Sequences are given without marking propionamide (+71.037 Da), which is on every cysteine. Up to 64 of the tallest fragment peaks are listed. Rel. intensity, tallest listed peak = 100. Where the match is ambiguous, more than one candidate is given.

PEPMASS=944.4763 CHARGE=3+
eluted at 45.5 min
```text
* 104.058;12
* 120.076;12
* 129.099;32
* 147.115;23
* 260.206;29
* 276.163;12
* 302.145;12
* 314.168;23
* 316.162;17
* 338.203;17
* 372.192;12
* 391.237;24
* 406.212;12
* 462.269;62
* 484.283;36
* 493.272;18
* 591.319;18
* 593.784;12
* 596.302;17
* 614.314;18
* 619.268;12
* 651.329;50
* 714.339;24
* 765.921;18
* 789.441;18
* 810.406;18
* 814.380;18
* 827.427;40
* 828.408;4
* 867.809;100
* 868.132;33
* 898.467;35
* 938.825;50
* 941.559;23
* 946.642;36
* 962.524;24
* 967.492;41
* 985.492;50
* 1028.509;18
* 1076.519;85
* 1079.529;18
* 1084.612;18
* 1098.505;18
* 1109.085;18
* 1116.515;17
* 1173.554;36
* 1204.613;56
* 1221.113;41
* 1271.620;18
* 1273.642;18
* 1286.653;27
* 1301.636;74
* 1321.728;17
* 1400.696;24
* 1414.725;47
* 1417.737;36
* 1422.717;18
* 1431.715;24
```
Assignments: y1 at 147.115 | y3 at 391.237 | y4 at 462.269 | y5 at 591.319 | b6 at 714.339 | y13(2+) at 765.921 | b7-NH3 at 810.406 | b7 at 827.427 | b8 at 898.467 | y17(2+) at 967.492 | b9 at 985.492 | y9 at 1076.519 | b10-H2O at 1098.505 | y20(2+) at 1109.085 | b10 at 1116.515 | b11 at 1173.554 | y10 at 1204.613 | b22(2+) at 1221.113 | y11-NH3 at 1286.653 | b12 at 1301.636 | y12-NH3 at 1400.696 | b13 at 1414.725 | y12 at 1417.737
Ranked matches:
1) DDLRDVLASMGQLNVKNEELEAMIK 99%
Elemental formula: C119H203N33O42S2; Monoisotopic mass: 2830.4205 Da; Precursor mass error: -4.7 ppm; Share of listed intensity explained: 51%; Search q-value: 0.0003; Measured neutral mass: 2830.407 Da

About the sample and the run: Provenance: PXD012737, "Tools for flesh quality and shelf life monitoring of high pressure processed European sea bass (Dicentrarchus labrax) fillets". The sample derives from Dicentrarchus labrax. The sample: run type: pooled QC. The digest was prepared with trypsin. Instrument for these spectra: TripleTOF 5600.